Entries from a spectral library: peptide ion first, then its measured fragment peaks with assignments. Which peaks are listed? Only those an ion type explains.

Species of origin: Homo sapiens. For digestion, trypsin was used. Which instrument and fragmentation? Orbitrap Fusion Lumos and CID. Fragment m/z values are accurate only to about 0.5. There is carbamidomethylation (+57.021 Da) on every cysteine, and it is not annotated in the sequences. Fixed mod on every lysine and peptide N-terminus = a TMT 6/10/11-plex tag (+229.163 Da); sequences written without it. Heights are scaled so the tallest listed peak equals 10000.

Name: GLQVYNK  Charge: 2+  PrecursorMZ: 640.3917
	287.22, 1625 <b1>
	372.33, 1841 <a2>
	376.29, 2401 <y1>
	400.27, 3162 <b2>
	490.27, 2492 <y2>
	500.43, 1130 <a3>
	528.33, 4995 <b3>
	627.43, 3860 <b4>
	631.73, 10000 <parent-H2O^2>
	653.36, 4786 <y3>
	752.49, 3633 <y4>
	790.59, 2457 <b5>
	880.54, 4459 <y5>
	881.64, 850 <y5 M+1>
	904.46, 1773 <b6>
	905.50, 1121 <b6 M+1>
	993.75, 1018 <y6>
Est. probability: 99%

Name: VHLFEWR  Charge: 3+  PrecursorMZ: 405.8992
	120.02, 287 <immonium F>
	233.45, 3328 <b2^2>
	290.29, 2805 <b3^2>
	301.31, 217 <a1>
	319.23, 688 <y4^2>
	329.20, 1292 <b1>
	361.18, 3083 <y2>
	362.16, 280 <y2 M+1>
	363.76, 1232 <b4^2>
	375.70, 2173 <y5^2>
	399.97, 493 <parent-H2O^3>
	428.27, 2051 <b5^2>
	438.30, 505 <a2>
	466.24, 10000 <b2>
	467.23, 859 <b2 M+1>
	472.29, 303 <y3-H2O>
	490.24, 4707 <y3>
	491.27, 730 <y3 M+1>
	521.34, 227 <b6^2>
	579.31, 1484 <b3>
	580.24, 204 <b3 M+1>
	637.27, 6958 <y4>
	638.32, 965 <y4 M+1>
	750.30, 872 <y5>
	751.18, 168 <y5 M+1>
Est. probability: 99%

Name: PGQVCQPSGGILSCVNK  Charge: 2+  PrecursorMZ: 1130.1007
	490.34, 2735 <y2>
	512.33, 4423 <b3>
	583.35, 1687 <a4>
	611.40, 3665 <b4>
	612.35, 1756 <b4 M+1>
	749.43, 2006 <y4>
	771.39, 4065 <b5>
	772.42, 1739 <b5 M+1>
	836.47, 4837 <y5>
	837.45, 2603 <y5 M+1>
	871.41, 2920 <a6>
	899.47, 10000 <b6>
	949.51, 3330 <y6>
	1176.65, 2068 <y9>
	1177.70, 1887 <y9 M+1>
	1310.73, 2073 <b11>
	1360.75, 9547 <y11>
	1423.76, 2399 <b12>
	1648.81, 2511 <y13>
Est. probability: 99%